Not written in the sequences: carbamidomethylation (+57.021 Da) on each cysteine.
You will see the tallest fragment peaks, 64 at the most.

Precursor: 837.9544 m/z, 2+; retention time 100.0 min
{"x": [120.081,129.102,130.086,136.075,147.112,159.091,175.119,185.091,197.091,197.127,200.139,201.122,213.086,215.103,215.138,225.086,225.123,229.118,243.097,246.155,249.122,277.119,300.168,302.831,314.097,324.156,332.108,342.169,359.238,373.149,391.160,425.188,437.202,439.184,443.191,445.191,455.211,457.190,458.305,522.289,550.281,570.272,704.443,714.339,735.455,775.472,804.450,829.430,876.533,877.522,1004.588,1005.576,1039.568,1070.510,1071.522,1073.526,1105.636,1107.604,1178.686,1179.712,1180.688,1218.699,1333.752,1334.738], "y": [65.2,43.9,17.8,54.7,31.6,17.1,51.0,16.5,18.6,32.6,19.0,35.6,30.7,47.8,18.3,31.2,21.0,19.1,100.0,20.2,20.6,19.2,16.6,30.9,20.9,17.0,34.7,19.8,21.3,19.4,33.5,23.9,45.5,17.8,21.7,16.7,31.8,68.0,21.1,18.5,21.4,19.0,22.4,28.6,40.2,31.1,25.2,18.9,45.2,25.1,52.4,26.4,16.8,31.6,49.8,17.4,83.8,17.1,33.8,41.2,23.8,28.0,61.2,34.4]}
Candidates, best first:
1) (+42.01)-EAVDLTQTAFVVIAR (70%)
Neutral mass: 1673.894 Da
Peak identities: 120.081 is imm F, 175.119 is y1, 197.127 is int LT-H2O, 201.122 is int DL-CO, 215.103 is a2, 215.138 is int LT, 225.086 is b2-H2O, 229.118 is int DL, 243.097 is b2, 246.155 is y2, 324.156 is b3-H2O, 342.169 is b3, 359.238 is y3, 439.184 is b4-H2O, 457.190 is b4, 458.305 is y4, 570.272 is b5, 704.443 is y6, 775.472 is y7, 829.430 is precursor-NH3²⁺, 876.533 is y8, 1004.588 is y9, 1105.636 is y10, 1218.699 is y11, 1333.752 is y12

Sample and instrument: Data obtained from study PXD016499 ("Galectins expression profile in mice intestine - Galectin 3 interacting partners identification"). Organism of origin: Mus musculus. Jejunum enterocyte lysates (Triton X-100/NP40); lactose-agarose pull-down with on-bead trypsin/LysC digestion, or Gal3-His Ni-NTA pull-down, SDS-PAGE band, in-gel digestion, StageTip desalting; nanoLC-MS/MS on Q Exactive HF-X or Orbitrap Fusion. Recorded for this sample: strain: C57BL/6; material: jejunum enterocytes. The proteins had been digested by trypsin. The experiment used HCD for fragmentation.